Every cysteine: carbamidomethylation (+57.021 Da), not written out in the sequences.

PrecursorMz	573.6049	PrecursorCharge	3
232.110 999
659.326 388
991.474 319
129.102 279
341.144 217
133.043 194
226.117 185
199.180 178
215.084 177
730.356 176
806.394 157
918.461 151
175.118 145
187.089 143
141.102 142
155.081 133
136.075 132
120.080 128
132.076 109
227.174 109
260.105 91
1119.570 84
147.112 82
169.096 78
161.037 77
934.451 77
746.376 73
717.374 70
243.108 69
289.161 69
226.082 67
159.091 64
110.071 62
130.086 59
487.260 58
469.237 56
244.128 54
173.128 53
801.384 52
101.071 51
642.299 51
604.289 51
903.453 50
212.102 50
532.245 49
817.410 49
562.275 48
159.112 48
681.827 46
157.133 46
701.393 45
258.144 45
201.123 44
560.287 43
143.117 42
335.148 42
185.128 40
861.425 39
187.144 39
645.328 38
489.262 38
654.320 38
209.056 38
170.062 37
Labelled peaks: {"Q immonium": 101.071, "F immonium": 120.080, "a1": 133.043, "int. PG": 155.081, "y1": 175.118, "int. PN": 212.102, "int. PGA": 226.117, "a2": 232.110, "int. DK": 244.128, "b2": 260.105, "y2": 335.148, "int. PGAD": 341.144, "int. PGADK": 469.237, "y9 2+": 560.287, "y4": 562.275, "y5-NH3": 642.299, "y5": 659.326, "y12 2+": 681.827, "y13 2+": 730.356, "y6": 806.394, "y7": 934.451, "y8": 991.474, "y9": 1119.570}
First choice: CVPGADKGQFPNLCR, firm
Modifications: only the fixed ones; Theoretical neutral mass: 1717.8028 Da; Precursor error: -5.8 ppm; Matched intensity: 54%; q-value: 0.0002; Source protein: Lactotransferrin (LTF, P02788); Termini: one end was not made by the enzyme; Order taken from the database: C1-V2, G4-D6, N12-L13

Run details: The study's record names Mycobacterium tuberculosis and Homo sapiens. Sample conditions: extract: FASP tryptic digest. Proteins were digested with trypsin. Fragmentation was carried out by HCD, with Q Exactive as the instrument.